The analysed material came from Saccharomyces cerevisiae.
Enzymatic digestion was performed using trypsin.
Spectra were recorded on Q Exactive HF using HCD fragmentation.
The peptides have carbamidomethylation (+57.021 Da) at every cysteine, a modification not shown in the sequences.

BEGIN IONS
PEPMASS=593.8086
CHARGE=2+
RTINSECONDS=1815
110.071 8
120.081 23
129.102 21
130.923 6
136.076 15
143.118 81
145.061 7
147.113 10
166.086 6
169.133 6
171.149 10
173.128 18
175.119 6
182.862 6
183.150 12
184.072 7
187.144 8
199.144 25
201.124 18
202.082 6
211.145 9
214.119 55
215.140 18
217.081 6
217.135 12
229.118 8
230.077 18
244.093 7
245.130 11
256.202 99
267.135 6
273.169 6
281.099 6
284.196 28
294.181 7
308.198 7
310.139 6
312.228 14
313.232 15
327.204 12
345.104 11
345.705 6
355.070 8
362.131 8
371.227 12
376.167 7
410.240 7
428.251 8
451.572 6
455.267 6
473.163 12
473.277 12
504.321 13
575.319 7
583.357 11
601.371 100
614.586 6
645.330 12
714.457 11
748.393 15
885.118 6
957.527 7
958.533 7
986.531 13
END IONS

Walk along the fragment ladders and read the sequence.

The precursor at m/z 593.8086 with charge 2+ has a neutral mass of 1185.603 Da.

Start at 19.018 (water plus a proton) and follow the y series from the C-terminus:
y1 147.113: +128.095 = K
y2 294.181: +147.068 = F
y4 504.321: +210.140 = a gap that could be L/I + P
y5 601.371: +97.050 = P
y6 714.457: +113.086 = L/I
From the last y ion up to MH+: 472.15 = an unread stretch

Starting from a proton (1.007), the b series reads from the N-terminus:
b2 230.077: +229.070 = a gap that could be D + N
b3 345.104: +115.027 = D
b4 473.163: +128.059 = Q

Reading, N- to C-terminus: [229.070]DQLP[210.140]FK (unresolved stretches are given as masses). Leu and Ile weigh the same, so both are written L.

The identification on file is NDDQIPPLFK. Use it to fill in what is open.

- ND: calculated 229.070, observed 229.070
- PL: calculated 210.137, observed 210.140
Calculated mass 1185.603 Da; observed 1185.603 Da.

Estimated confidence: 0.99
Fragment ions: 147.11 (y1 +K), 294.18 (y2 +F), 504.32 (y4 +PL), 601.37 (y5 +P), 714.46 (y6 +I), 230.08 (b2 +ND), 345.10 (b3 +D), 473.16 (b4 +Q), 129.10 (y1-H2O), 202.08 (a2), 308.20 (internal-IPP), 455.27 (internal-PPLF), 120.08 (immonium F)